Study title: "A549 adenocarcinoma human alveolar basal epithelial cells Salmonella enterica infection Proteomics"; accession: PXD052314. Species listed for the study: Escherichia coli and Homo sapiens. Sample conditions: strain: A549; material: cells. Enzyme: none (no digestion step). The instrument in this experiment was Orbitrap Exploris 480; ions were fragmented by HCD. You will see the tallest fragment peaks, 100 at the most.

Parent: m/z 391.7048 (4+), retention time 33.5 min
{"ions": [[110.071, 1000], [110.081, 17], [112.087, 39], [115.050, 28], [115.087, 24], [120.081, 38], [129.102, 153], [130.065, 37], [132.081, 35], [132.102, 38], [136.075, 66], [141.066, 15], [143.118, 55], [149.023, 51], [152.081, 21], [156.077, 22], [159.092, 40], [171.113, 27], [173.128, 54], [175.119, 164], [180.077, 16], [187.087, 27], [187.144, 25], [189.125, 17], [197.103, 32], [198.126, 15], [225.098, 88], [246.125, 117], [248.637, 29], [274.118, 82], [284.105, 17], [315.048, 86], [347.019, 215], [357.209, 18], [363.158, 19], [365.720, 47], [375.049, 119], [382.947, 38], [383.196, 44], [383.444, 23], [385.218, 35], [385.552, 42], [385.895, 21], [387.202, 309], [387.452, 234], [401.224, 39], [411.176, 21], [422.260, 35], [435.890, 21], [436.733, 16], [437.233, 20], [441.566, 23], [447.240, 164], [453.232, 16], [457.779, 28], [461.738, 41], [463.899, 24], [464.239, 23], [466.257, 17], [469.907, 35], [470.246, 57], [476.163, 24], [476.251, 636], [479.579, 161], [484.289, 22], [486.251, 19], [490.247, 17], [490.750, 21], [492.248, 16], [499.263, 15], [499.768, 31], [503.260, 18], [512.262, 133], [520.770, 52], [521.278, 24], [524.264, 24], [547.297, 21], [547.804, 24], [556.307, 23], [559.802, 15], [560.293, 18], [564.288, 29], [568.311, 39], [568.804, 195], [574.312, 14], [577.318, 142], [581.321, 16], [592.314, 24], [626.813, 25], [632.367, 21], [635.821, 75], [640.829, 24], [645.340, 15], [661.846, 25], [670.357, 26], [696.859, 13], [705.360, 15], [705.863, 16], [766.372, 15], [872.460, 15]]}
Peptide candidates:
1. HSWLTRAMYSRR [very strong, 99%]
Modified residues: none
Calculated mass: 1562.7888 Da
Mass error: +0.8 ppm
Bond coverage: 7 of 11
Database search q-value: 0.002
Protein match: Proteasome subunit beta type-4 (PSMB4, P28070)
Assigned peaks:
175.119  y1
581.321  y4
470.246  y7++
520.770  y8++
577.318  y9++
385.218  y9+++
670.357  y10++
447.240  y10+++
476.251  y11+++
225.098  b2
411.176  b3
524.264  b4
492.248  b8++
463.899  b11+++
401.224  y3-NH3
564.288  y4-NH3
766.372  y6-NH3
383.196  y6-H2O++
461.738  y7-NH3++
512.262  y8-NH3++
568.311  y9-H2O++
568.804  y9-NH3++
661.846  y10-NH3++
705.360  y11-NH3++
197.103  a2
387.202  precursor-H2O++++
387.452  precursor-NH3++++
246.125  int SW-CO
274.118  int SW
110.071  H immonium
112.087  R-NH3 immonium
136.075  Y immonium
159.092  W immonium
385.552  y9+++ isotope
705.863  y11-NH3++ isotope